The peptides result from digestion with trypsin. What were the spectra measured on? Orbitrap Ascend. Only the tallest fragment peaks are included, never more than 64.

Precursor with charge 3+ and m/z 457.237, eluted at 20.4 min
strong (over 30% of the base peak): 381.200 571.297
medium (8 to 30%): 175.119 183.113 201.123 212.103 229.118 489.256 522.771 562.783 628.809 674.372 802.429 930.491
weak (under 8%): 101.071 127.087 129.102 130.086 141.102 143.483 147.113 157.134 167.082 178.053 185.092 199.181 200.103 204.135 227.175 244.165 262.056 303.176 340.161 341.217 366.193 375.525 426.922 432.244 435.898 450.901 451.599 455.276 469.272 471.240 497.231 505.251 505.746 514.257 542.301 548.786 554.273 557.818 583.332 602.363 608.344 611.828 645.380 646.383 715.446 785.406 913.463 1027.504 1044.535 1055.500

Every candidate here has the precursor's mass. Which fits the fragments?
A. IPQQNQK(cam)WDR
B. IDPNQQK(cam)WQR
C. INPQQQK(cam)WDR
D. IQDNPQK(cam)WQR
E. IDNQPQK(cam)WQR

B (IDPNQQK(cam)WQR).

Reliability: fairly confident, 90%
Explained peaks: 101.071 is imm. Q, 175.119 is y1, 201.123 is a2, 212.103 is int PN, 229.118 is b2, 303.176 is y2, 340.161 is int PNQ, 381.200 is y8+++, 489.256 is y3, 514.257 is y7-NH3++, 522.771 is y7++, 562.783 is y8-NH3++, 571.297 is y8++, 628.809 is y9++, 674.372 is y4, 785.406 is y5-NH3, 802.429 is y5, 913.463 is y6-NH3, 930.491 is y6, 1027.504 is y7-NH3, 1044.535 is y7